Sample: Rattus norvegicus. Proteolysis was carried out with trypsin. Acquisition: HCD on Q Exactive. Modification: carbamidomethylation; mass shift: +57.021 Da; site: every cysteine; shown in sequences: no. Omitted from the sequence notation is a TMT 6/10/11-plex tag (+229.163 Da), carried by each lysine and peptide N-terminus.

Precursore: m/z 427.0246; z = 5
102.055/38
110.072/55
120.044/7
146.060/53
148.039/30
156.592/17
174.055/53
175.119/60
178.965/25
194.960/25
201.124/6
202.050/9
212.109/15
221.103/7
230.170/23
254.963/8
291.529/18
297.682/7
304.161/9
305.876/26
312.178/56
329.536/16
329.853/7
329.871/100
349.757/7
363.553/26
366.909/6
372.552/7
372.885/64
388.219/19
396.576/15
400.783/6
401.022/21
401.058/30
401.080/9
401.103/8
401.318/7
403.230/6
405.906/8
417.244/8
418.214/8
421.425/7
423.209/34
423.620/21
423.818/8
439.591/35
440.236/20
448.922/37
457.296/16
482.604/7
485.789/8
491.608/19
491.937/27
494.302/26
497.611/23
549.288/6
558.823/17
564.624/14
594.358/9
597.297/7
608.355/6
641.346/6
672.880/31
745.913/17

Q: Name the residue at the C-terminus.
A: It is arginine (R).

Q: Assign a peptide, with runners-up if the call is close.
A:
1. RKEDEVEEW[Dioxidation]QHR	90%

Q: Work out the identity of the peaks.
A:
- 175.119: y1
- 312.178: y2
- 156.592: y2++
- 440.236: y3
- 291.529: b3+++
- 494.302: b4++
- 329.871: b4+++
- 558.823: b5++
- 372.885: b5+++
- 608.355: b6++
- 405.906: b6+++
- 672.880: b7++
- 448.922: b7+++
- 491.937: b8+++
- 564.624: b9+++
- 423.209: y3-NH3
- 212.109: y3-NH3++
- 485.789: b4-NH3++
- 423.620: p-NH3^5
- 102.055: imm(E)
- 110.072: imm(H)
- 230.170: tag ion
- 423.818: p-NH3^5 13C

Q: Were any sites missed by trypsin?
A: Cleavage was missed after R1 and K2, for a total of 2.